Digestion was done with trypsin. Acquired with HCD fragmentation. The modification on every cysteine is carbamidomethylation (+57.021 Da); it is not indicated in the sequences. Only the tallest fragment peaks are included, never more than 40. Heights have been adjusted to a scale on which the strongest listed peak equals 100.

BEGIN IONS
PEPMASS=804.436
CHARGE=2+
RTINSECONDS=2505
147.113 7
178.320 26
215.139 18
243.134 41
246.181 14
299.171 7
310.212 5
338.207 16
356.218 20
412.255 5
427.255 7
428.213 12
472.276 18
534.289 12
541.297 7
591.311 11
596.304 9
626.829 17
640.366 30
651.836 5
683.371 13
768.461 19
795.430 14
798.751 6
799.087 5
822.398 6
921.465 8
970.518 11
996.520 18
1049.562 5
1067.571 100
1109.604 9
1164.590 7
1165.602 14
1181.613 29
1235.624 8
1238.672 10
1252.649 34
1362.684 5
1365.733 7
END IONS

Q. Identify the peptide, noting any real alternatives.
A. ELIANPSDKPAPEVK
ID confidence: firm

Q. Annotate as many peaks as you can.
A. 147.11: y1 | 215.14: a2 | 243.13: b2 | 246.18: y2 | 299.17: int IAN | 338.21: b3-H2O | 356.22: b3 | 412.26: int LIAN | 427.26: b4 | 428.21: int PSDK | 472.28: y4 | 534.29: y10²⁺ | 541.30: b5 | 591.31: y11²⁺ | 596.30: int PSDKPA | 626.83: y12²⁺ | 640.37: y6 | 683.37: y13²⁺ | 768.46: y7 | 795.43: precursor-H2O²⁺ | 822.40: b8-H2O | 970.52: y9 | 1049.56: y10-H2O | 1067.57: y10 | 1164.59: y11-NH3 | 1181.61: y11 | 1235.62: y12-NH3 | 1252.65: y12 | 1362.68: b13 | 1365.73: y13

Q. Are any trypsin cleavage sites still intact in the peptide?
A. Count: 0.

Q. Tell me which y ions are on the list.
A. y1, y2, y4, y6, y7, y9, y10, y11, y12 and y13.

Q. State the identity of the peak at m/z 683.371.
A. m/z 683.371 corresponds to y13²⁺, i.e. the last 13 residues (IANPSDKPAPEVK), charge 2+.